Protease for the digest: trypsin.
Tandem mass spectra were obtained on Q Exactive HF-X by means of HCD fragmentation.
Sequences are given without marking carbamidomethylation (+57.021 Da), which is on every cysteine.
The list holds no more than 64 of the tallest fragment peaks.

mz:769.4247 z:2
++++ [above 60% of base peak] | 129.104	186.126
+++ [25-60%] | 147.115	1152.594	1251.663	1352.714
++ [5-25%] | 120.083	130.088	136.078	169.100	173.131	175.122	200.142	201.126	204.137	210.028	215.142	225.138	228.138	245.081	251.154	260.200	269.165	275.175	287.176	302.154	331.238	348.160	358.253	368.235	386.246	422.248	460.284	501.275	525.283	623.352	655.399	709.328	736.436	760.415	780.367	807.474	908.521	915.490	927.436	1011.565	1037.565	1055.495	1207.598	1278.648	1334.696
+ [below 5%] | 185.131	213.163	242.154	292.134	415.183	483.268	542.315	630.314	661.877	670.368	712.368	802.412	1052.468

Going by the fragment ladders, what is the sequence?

Precursor m/z = 769.4247, charge = 2+, neutral mass = 1536.835 Da.

y ladder, starting at 19.018 for water plus a proton, read from the C-terminus:
y1 147.115: +128.097 = K
y2 260.200: +113.085 = L/I
y3 331.238: +71.038 = A
y4 460.284: +129.046 = E
y5 623.352: +163.068 = Y
y6 736.436: +113.084 = L/I
y7 807.474: +71.038 = A
y8 908.521: +101.047 = T
y9 1037.565: +129.044 = E
y10 1152.594: +115.029 = D
y11 1251.663: +99.069 = V
y12 1352.714: +101.051 = T
From the final y ion to the full peptide (MH+): 185.13 = a mass that would fit G + K

b series, N-terminal end first, starting from the mass of a proton (1.007):
b2 186.126: +185.119 = a mass that would fit G + K
b3 287.176: +101.050 = T
b4 386.246: +99.070 = V
b5 501.275: +115.029 = D
b6 630.314: +129.039 = E
b8 802.412: +172.098 = a mass that would fit A + T
b9 915.490: +113.078 = L/I
b11 1207.598: +292.108 = a mass that would fit E + Y
b12 1278.648: +71.050 = A
The gap from the last b ion to the whole peptide (MH+, less water) is 241.18, which corresponds to a mass that would fit K + L/I

From these steps alone: <185.119>TVDETALYEALK. L is written for L/I.

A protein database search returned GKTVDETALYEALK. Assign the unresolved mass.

185.119 = GK (calculated 185.116)
Total: 1536.804 Da calculated, 1536.835 Da from the precursor.

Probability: 90%
Identified fragments:
147.115: y1 +K
260.200: y2 +L
331.238: y3 +A
460.284: y4 +E
623.352: y5 +Y
736.436: y6 +L
807.474: y7 +A
908.521: y8 +T
1037.565: y9 +E
1152.594: y10 +D
1251.663: y11 +V
1352.714: y12 +T
186.126: b2 +GK
287.176: b3 +T
386.246: b4 +V
501.275: b5 +D
630.314: b6 +E
802.412: b8 +TA
915.490: b9 +L
1207.598: b11 +YE
1278.648: b12 +A
129.104: y1-H2O
130.088: y1-NH3
1334.696: y12-H2O
169.100: b2-NH3
269.165: b3-H2O
368.235: b4-H2O
483.268: b5-H2O
358.253: a4
760.415: prec-H2O^2
173.131: internal TV-CO
185.131: internal AL
201.126: internal TV
245.081: internal DE
136.078: imm. Y